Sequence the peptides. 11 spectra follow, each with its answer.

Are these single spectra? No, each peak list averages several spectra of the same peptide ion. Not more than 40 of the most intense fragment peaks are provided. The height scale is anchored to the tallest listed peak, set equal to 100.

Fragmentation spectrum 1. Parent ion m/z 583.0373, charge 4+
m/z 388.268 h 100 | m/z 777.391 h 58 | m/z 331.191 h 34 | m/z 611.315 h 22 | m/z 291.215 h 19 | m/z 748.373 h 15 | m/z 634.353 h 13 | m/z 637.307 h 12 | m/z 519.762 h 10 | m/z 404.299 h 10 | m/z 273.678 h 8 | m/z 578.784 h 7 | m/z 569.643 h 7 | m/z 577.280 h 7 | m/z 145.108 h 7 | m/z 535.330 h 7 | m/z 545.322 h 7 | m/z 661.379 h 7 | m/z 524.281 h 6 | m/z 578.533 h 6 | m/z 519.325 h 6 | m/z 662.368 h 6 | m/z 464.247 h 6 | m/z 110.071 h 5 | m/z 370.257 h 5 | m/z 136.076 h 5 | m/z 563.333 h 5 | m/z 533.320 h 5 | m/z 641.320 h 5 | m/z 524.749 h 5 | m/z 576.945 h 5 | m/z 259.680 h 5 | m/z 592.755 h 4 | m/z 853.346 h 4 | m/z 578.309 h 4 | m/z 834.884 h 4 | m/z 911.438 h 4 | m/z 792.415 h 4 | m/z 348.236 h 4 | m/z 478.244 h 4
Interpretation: [iTRAQ4plex]-K[iTRAQ4plex]EDMYTPQHYHSYVSR
ID confidence: 0.99
Share of listed intensity explained: 37%
Peak assignments: [(110.071, "immonium H"), (136.076, "immonium Y"), (145.108, "cleaved tag"), (273.678, "b2²⁺"), (331.191, "b3²⁺"), (478.244, "b5²⁺"), (519.762, "b6-H2O²⁺"), (524.281, "y4"), (524.749, "y8²⁺"), (578.533, "precursor-H2O⁴⁺"), (578.784, "precursor-NH3⁴⁺"), (611.315, "y5"), (637.307, "y10²⁺"), (641.320, "b8²⁺"), (661.379, "b3"), (748.373, "y6"), (792.415, "b4"), (834.884, "y13²⁺"), (911.438, "y7")]

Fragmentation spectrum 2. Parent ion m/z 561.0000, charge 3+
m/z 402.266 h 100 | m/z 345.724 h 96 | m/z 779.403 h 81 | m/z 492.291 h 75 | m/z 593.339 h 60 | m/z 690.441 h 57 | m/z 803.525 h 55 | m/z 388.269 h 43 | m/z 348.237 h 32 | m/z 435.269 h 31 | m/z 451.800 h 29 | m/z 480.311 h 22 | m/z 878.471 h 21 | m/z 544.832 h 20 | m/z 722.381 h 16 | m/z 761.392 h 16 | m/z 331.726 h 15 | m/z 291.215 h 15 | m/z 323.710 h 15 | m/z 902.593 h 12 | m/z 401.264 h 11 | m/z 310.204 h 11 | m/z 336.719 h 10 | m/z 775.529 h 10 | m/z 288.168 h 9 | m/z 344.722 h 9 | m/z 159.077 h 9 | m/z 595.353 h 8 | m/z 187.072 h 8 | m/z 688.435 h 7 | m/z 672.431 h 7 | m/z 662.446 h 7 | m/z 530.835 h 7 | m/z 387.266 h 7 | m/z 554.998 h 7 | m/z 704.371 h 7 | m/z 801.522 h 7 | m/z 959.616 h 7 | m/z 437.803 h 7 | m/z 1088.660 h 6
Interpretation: [iTRAQ4plex]-K[iTRAQ4plex]TTAIVGETGSGK[iTRAQ4plex]
ID confidence: 0.99
Share of listed intensity explained: 87%
Protein: Multidrug resistance protein 1 (PF3D7_0523000, Q7K6A5)
Peak assignments: [(159.077, "int. TG"), (187.072, "int. GE"), (288.168, "y5-H2O²⁺"), (291.215, "y1"), (310.204, "b3²⁺"), (336.719, "b4-H2O²⁺"), (345.724, "b4²⁺"), (348.237, "y2"), (402.266, "b5²⁺"), (435.269, "y3"), (451.800, "b6²⁺"), (480.311, "b7²⁺"), (492.291, "y4"), (544.832, "b8²⁺"), (554.998, "precursor-H2O³⁺"), (593.339, "y5"), (595.353, "b9²⁺"), (662.446, "a4"), (672.431, "b4-H2O"), (690.441, "b4"), (704.371, "y6-H2O"), (722.381, "y6"), (761.392, "y7-H2O"), (775.529, "a5"), (779.403, "y7"), (803.525, "b5"), (878.471, "y8"), (902.593, "b6"), (959.616, "b7"), (1088.660, "b8")]

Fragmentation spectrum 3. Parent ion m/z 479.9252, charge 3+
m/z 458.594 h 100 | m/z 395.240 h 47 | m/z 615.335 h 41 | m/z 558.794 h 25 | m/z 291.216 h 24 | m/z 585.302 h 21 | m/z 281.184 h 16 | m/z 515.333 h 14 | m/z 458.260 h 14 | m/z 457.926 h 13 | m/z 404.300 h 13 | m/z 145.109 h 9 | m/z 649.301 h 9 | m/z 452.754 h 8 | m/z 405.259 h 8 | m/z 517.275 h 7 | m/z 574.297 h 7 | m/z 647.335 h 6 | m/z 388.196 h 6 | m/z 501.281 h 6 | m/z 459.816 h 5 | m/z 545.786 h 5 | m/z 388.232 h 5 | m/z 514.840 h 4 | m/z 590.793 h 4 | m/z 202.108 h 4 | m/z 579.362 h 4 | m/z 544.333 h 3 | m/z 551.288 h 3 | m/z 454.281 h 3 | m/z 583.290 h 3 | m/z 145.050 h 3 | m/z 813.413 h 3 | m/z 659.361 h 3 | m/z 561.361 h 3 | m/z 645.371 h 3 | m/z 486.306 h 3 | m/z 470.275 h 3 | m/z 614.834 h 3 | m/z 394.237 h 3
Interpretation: [iTRAQ4plex]-LM[Oxidation]EDLDRNK[iTRAQ4plex]
ID confidence: 0.99
Share of listed intensity explained: 62%
Peak assignments: [(145.109, "cleaved tag"), (281.184, "y3²⁺"), (291.216, "y1"), (388.232, "y2-NH3"), (395.240, "y5²⁺"), (405.259, "y2"), (452.754, "y6²⁺"), (458.594, "precursor-CH4SO³⁺"), (470.275, "b3-CH4SO"), (544.333, "y3-NH3"), (558.794, "y8-CH4SO²⁺"), (561.361, "y3"), (585.302, "b4-CH4SO"), (590.793, "y8²⁺"), (649.301, "b4"), (659.361, "y4-NH3"), (813.413, "b6-CH4SO")]

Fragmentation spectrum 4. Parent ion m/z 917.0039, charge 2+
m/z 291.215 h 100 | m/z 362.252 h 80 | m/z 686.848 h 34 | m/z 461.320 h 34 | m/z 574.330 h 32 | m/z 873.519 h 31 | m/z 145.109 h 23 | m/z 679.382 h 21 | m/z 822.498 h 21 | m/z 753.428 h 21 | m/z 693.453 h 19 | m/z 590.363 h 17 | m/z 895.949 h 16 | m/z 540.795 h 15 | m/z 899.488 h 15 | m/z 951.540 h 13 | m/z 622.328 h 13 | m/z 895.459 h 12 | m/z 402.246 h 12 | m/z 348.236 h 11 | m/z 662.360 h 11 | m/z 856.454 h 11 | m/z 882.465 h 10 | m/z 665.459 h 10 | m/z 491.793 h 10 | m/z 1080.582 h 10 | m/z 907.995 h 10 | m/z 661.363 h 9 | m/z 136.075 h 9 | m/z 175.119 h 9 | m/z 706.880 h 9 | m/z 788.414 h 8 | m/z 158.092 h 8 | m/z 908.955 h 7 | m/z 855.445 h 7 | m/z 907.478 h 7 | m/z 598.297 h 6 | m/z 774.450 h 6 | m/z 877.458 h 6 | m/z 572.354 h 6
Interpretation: [iTRAQ4plex]-LYK[iTRAQ4plex]EEEYEVAK[iTRAQ4plex]
ID confidence: 0.99
Share of listed intensity explained: 67%
Peak assignments: [(136.075, "immonium Y"), (145.109, "cleaved tag"), (291.215, "y1"), (362.252, "y2"), (402.246, "int. K[iTRAQ4plex]E"), (461.320, "y3"), (540.795, "b6²⁺"), (572.354, "y4-H2O"), (590.363, "y4"), (622.328, "b7²⁺"), (665.459, "a3"), (686.848, "b8²⁺"), (693.453, "b3"), (706.880, "y9²⁺"), (753.428, "y5"), (788.414, "y10²⁺"), (822.498, "b4"), (882.465, "y6"), (907.995, "precursor-H2O²⁺"), (951.540, "b5"), (1080.582, "b6")]

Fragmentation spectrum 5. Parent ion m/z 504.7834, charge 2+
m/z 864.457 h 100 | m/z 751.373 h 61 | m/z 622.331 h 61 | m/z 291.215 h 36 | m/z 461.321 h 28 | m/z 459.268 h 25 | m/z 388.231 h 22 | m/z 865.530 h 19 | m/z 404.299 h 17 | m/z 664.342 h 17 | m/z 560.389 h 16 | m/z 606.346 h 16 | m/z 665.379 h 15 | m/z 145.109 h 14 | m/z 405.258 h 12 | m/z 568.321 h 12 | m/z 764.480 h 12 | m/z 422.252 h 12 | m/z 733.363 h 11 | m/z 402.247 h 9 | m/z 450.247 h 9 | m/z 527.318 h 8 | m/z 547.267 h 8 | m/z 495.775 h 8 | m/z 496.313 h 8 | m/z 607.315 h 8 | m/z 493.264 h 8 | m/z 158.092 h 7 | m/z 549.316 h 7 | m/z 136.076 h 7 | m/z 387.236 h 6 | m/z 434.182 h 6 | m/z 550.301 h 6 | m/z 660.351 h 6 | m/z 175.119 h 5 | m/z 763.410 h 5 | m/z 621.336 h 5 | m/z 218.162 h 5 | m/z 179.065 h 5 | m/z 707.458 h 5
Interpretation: [iTRAQ4plex]-LEYGGLGR
ID confidence: 0.99
Share of listed intensity explained: 38%
Peak assignments: [(136.076, "immonium Y"), (145.109, "cleaved tag"), (158.092, "y1-NH3"), (175.119, "y1"), (387.236, "b2"), (402.247, "y4"), (459.268, "y5"), (495.775, "precursor-H2O²⁺"), (550.301, "b3"), (607.315, "b4"), (622.331, "y6"), (664.342, "b5"), (733.363, "y7-H2O"), (751.373, "y7")]

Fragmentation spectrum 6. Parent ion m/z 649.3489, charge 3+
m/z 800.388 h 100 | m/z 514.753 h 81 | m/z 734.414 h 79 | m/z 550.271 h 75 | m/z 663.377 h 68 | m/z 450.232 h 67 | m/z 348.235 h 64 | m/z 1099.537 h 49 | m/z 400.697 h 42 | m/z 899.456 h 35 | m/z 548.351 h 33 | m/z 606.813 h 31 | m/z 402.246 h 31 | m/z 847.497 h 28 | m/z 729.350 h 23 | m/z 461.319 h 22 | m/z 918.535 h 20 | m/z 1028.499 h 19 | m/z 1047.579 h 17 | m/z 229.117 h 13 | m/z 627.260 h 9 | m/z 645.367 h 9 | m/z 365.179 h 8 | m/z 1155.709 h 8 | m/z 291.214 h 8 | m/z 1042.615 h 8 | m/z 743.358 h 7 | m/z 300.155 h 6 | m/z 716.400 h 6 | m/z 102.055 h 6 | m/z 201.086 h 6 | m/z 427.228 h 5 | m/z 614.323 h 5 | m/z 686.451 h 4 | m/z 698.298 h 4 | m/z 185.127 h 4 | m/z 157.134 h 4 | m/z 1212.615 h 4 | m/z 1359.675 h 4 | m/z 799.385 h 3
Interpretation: [iTRAQ4plex]-GTVPDDAVEALADSLGK[iTRAQ4plex]
ID confidence: 0.99
Share of listed intensity explained: 66%
Peak assignments: [(102.055, "immonium E"), (157.134, "int. AL-CO"), (185.127, "int. AL"), (201.086, "int. EA"), (229.117, "int. VE"), (291.214, "y1"), (300.155, "int. AVE"), (348.235, "y2"), (402.246, "b3"), (461.319, "y3"), (548.351, "y4"), (614.323, "b5"), (627.260, "int. PDDAVE"), (645.367, "y5-H2O"), (663.377, "y5"), (716.400, "y6-H2O"), (729.350, "b6"), (734.414, "y6"), (800.388, "b7"), (847.497, "y7"), (899.456, "b8"), (918.535, "y8"), (1028.499, "b9"), (1047.579, "y9"), (1099.537, "b10"), (1212.615, "b11")]

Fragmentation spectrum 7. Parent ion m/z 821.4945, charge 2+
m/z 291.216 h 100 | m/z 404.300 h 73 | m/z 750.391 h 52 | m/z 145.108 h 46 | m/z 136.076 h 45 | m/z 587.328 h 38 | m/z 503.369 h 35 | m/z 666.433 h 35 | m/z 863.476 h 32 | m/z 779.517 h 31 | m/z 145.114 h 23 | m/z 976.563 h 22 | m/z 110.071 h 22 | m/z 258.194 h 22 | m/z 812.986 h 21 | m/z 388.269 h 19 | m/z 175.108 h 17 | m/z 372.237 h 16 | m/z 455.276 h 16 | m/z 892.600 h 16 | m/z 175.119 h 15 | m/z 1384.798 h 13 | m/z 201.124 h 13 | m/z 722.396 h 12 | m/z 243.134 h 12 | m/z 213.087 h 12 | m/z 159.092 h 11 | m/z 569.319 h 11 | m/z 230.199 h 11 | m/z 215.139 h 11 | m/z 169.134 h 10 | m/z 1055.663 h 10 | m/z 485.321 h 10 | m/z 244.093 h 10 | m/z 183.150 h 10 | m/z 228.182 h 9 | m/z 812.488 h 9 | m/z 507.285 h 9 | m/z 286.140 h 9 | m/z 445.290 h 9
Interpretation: [iTRAQ4plex]-INTNYILYVLK[iTRAQ4plex]
ID confidence: 0.99
Share of listed intensity explained: 75%
Peak assignments: [(136.076, "immonium Y"), (145.108, "cleaved tag"), (230.199, "a1"), (258.194, "b1"), (291.216, "y1"), (372.237, "b2"), (404.300, "y2"), (445.290, "a3"), (455.276, "b3-H2O"), (503.369, "y3"), (569.319, "b4-H2O"), (587.328, "b4"), (666.433, "y4"), (722.396, "a5"), (750.391, "b5"), (779.517, "y5"), (812.488, "precursor-H2O²⁺"), (812.986, "precursor-NH3²⁺"), (863.476, "b6"), (892.600, "y6"), (976.563, "b7"), (1055.663, "y7"), (1384.798, "y10")]

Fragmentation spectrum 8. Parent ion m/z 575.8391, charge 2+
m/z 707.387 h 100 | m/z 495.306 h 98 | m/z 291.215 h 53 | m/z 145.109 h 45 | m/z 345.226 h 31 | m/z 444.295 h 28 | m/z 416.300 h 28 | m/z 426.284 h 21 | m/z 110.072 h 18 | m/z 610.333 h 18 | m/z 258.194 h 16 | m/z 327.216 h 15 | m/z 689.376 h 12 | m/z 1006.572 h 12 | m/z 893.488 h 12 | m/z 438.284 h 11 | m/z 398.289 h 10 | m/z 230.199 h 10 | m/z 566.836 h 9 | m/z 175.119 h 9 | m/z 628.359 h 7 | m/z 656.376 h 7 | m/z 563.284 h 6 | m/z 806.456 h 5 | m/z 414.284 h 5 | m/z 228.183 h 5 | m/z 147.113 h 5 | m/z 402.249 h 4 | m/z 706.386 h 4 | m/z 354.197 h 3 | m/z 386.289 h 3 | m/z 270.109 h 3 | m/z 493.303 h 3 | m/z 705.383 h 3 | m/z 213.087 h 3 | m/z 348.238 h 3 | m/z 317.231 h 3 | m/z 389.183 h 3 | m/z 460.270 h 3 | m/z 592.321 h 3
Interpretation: [iTRAQ4plex]-LSVPDGFK[iTRAQ4plex]
ID confidence: 0.99
Share of listed intensity explained: 84%
Peak assignments: [(145.109, "cleaved tag"), (213.087, "int. PD"), (230.199, "a1"), (258.194, "b1"), (270.109, "int. PDG"), (291.215, "y1"), (317.231, "a2"), (327.216, "b2-H2O"), (345.226, "b2"), (354.197, "y5²⁺"), (416.300, "a3"), (426.284, "b3-H2O"), (438.284, "y2"), (444.295, "b3"), (495.306, "y3"), (566.836, "precursor-H2O²⁺"), (592.321, "y4-H2O"), (610.333, "y4"), (656.376, "b5"), (689.376, "y5-H2O"), (707.387, "y5"), (806.456, "y6"), (893.488, "y7")]

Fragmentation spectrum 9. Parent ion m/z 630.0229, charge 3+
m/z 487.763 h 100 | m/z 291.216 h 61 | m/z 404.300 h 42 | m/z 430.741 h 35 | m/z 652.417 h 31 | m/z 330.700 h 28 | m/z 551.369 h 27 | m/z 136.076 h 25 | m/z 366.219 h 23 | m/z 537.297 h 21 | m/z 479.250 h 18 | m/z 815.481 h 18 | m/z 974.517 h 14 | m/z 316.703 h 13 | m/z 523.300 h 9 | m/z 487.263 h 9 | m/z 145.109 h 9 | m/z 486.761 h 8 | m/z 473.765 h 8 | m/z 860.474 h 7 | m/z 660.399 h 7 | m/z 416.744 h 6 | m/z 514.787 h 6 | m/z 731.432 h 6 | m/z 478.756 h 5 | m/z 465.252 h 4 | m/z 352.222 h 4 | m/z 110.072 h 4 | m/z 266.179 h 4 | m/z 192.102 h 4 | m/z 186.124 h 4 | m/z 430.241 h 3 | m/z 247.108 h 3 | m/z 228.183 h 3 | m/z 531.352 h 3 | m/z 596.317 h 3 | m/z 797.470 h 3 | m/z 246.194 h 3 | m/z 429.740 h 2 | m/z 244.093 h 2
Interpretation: [iTRAQ4plex]-K[iTRAQ4plex]NEAENVYTFLK[iTRAQ4plex]
ID confidence: 0.99
Share of listed intensity explained: 83%
Protein: GMP synthase [glutamine-hydrolyzing] (GMPS, Q8IJR9)
Peak assignments: [(136.076, "immonium Y"), (145.109, "cleaved tag"), (244.093, "int. NE"), (266.179, "b2²⁺"), (291.216, "y1"), (330.700, "b3²⁺"), (366.219, "b4²⁺"), (404.300, "y2"), (430.741, "b5²⁺"), (478.756, "b6-H2O²⁺"), (479.250, "b6-NH3²⁺"), (487.763, "b6²⁺"), (531.352, "b2"), (537.297, "b7²⁺"), (551.369, "y3"), (652.417, "y4"), (660.399, "b3"), (731.432, "b4"), (797.470, "y5-H2O"), (815.481, "y5"), (860.474, "b5"), (974.517, "b6")]

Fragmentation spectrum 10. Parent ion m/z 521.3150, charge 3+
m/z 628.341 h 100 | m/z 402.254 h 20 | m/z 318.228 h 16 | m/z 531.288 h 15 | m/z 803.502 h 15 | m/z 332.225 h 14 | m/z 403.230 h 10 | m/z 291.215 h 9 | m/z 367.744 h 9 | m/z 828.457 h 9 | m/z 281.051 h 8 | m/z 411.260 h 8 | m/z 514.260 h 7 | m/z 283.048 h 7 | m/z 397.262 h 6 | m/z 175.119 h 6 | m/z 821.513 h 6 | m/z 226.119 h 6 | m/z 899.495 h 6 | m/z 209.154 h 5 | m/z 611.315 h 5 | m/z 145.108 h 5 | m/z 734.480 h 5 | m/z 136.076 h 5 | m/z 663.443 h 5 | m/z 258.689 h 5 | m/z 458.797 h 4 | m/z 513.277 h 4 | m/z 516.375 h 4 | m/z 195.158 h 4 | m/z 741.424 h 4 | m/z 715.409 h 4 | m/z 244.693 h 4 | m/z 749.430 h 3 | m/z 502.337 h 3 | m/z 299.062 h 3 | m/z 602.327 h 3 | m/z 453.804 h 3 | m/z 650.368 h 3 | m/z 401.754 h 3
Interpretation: [iTRAQ4plex]-K[iTRAQ4plex]VFASLPQVER
ID confidence: 0.99
Share of listed intensity explained: 77%
Peak assignments: [(145.108, "cleaved tag"), (175.119, "y1"), (209.154, "b1²⁺"), (226.119, "int. PQ"), (258.689, "b2²⁺"), (332.225, "b3²⁺"), (367.744, "b4²⁺"), (402.254, "b5-H2O²⁺"), (403.230, "y3"), (411.260, "b5²⁺"), (458.797, "b6-H2O²⁺"), (513.277, "y4-H2O"), (514.260, "y4-NH3"), (516.375, "b2"), (531.288, "y4"), (611.315, "y5-NH3"), (628.341, "y5"), (663.443, "b3"), (734.480, "b4"), (741.424, "y6"), (803.502, "b5-H2O"), (821.513, "b5"), (828.457, "y7"), (899.495, "y8")]

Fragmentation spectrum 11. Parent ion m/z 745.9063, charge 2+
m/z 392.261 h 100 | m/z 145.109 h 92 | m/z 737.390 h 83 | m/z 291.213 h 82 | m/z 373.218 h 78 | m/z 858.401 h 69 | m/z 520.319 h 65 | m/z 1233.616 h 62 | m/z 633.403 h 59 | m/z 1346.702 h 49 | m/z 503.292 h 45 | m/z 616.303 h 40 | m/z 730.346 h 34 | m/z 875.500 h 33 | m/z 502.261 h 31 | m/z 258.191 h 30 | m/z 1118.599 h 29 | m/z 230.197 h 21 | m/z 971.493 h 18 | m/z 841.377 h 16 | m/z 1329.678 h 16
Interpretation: [iTRAQ4plex]-IDENNQIQTK[iTRAQ4plex]
ID confidence: 0.99
Share of listed intensity explained: 91%
Peak assignments: [(145.109, "cleaved tag"), (230.197, "a1"), (258.191, "b1"), (291.213, "y1"), (373.218, "b2"), (392.261, "y2"), (502.261, "b3"), (503.292, "y3-NH3"), (520.319, "y3"), (616.303, "b4"), (633.403, "y4"), (730.346, "b5"), (737.390, "precursor-NH3²⁺"), (841.377, "b6-NH3"), (858.401, "b6"), (875.500, "y6"), (971.493, "b7"), (1233.616, "y9")]

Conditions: Material from Plasmodium falciparum was analysed. Fragmentation = HCD.